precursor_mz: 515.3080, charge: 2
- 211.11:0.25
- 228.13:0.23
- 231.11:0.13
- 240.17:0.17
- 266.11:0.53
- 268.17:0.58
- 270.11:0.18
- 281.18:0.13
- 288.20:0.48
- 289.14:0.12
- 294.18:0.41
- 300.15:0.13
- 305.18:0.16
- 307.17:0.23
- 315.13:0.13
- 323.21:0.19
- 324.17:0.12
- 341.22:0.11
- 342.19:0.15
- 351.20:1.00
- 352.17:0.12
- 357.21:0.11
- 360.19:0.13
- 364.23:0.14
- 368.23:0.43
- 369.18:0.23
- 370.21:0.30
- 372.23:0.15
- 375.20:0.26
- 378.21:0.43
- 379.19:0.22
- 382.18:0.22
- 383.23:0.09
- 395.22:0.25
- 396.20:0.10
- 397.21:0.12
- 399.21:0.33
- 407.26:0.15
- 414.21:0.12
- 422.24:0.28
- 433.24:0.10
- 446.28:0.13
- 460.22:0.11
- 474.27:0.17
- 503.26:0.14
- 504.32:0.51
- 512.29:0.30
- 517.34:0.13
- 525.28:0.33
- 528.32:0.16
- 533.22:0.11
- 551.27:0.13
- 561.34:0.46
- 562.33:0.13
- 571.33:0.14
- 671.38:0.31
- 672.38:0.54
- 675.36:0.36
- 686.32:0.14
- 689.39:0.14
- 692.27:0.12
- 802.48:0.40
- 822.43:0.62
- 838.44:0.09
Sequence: NLLQGPLFK (0.99)
Theoretical neutral mass: 1028.6019 Da
Explained intensity: 27%
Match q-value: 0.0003
Neutral mass: 1028.601 Da
Residues the ladder does not order: N1-L2, F8-K9
Annotated peaks: 294.18 y2+, 407.26 y3+, 504.32 y4+, 561.34 y5+, 281.18 y5++, 689.39 y6+, 802.48 y7+, 228.13 b2+, 341.22 b3+, 672.38 y6-NH3+, 211.11 b2-NH3+, 323.21 b3-H2O+, 268.17 int GPL

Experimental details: Organism(s): Arabidopsis thaliana. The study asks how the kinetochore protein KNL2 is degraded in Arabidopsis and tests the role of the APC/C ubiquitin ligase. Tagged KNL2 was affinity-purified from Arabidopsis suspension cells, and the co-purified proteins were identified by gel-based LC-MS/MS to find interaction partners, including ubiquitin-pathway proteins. Conditions of this sample: extract: IgG bead affinity purification, in-gel tryptic digest. Enzyme used for proteolysis: trypsin. The experiment used maXis as its mass spectrometer.